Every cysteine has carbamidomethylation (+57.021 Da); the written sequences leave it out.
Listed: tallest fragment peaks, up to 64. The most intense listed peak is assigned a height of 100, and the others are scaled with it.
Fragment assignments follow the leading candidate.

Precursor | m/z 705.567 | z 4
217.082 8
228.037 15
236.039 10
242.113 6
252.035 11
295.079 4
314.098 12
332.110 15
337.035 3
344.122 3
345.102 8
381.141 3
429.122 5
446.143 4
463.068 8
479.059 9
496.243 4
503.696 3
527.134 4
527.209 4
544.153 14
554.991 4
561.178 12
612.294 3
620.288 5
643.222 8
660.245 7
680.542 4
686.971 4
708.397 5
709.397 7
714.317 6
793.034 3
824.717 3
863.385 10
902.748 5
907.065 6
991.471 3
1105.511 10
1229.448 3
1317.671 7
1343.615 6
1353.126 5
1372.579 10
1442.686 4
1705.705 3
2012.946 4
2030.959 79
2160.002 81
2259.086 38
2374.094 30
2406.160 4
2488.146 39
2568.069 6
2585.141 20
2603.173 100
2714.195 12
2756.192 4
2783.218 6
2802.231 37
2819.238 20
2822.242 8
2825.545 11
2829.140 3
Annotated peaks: 217.082 -> b2; 314.098 -> b3-H2O; 332.110 -> b3; 345.102 -> internal DND; 429.122 -> b4-NH3; 496.243 -> y9²⁺; 544.153 -> b5-NH3; 561.178 -> b5; 620.288 -> y6; 643.222 -> b6-NH3; 660.245 -> b6; 863.385 -> y8; 991.471 -> y9; 1105.511 -> y10; 1317.671 -> y12; 1343.615 -> y24-H2O²⁺; 2012.946 -> y18-H2O; 2030.959 -> y18; 2160.002 -> y19; 2259.086 -> y20; 2374.094 -> y21; 2488.146 -> y22; 2568.069 -> b23-H2O; 2585.141 -> y23-H2O; 2603.173 -> y23; 2819.238 -> prec
Peptide call: DTDNDVEPTRDDEIVNKDQEGEASK
Estimated confidence: 90%
Intensity explained: 69%; Bond coverage: 11 of 24; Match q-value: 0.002; Species: Saccharomyces cerevisiae; Precursor neutral mass: 2818.239 Da; Order taken from the database: D1-T2, P8-E13, I14-V15, D18-Q19, E20-K25

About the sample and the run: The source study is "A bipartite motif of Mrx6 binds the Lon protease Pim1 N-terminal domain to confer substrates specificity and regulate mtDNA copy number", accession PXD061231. The biological material was derived from Saccharomyces cerevisiae. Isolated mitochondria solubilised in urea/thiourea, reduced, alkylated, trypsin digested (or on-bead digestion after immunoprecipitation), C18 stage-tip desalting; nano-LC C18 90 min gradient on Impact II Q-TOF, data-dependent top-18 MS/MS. Proteolysis was carried out with trypsin. Instrument: impact II. Charge deconvolution was applied to those fragments whose charge was readable.